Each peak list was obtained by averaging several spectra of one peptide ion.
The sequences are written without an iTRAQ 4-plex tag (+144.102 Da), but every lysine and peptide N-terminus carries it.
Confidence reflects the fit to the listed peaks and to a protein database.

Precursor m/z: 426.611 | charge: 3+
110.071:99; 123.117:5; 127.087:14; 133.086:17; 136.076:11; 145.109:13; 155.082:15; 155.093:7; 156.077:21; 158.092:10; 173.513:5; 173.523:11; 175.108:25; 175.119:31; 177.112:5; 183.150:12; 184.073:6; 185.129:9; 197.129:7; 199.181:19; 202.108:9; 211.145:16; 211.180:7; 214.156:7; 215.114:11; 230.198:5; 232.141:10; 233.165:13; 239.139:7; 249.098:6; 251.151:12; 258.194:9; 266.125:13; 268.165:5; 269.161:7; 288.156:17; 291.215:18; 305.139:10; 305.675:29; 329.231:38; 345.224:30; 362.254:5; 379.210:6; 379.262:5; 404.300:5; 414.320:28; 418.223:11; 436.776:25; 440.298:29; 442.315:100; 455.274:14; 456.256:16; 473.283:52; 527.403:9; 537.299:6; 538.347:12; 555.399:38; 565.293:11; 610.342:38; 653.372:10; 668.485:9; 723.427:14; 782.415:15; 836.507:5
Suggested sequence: LALILHQLGR
Confidence in the match: almost certain, 99%
Molecular formula: C56[13C]3H104N17[15N]O13; Backbone bonds with an ion: 9 of 9; Order not fixed by the main ion series: none
Fragment assignments: 442.315 [b3+] | 110.071 [immonium H] | 473.283 [y4+] | 329.231 [b2+] | 610.342 [y5+] | 555.399 [b4+] | 175.119 [y1+] | 345.224 [y3+] | 305.675 [y5++] | 414.320 [a3+] | 456.256 [y4-NH3+] | 723.427 [y6+] | 455.274 [y4-H2O+] | 145.109 [tag ion] | 266.125 [internal HQ] | 251.151 [internal LH] | 215.114 [y2-NH3+] | 232.141 [y2+] | 158.092 [y1-NH3+] | 668.485 [b5+] | 258.194 [b1+] | 185.129 [internal AL] | 527.403 [a4+] | 379.210 [internal LHQ] | 836.507 [y7+] | 230.198 [a1+]

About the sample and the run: Species sampled: Plasmodium falciparum. For these spectra the fragmentation method was HCD.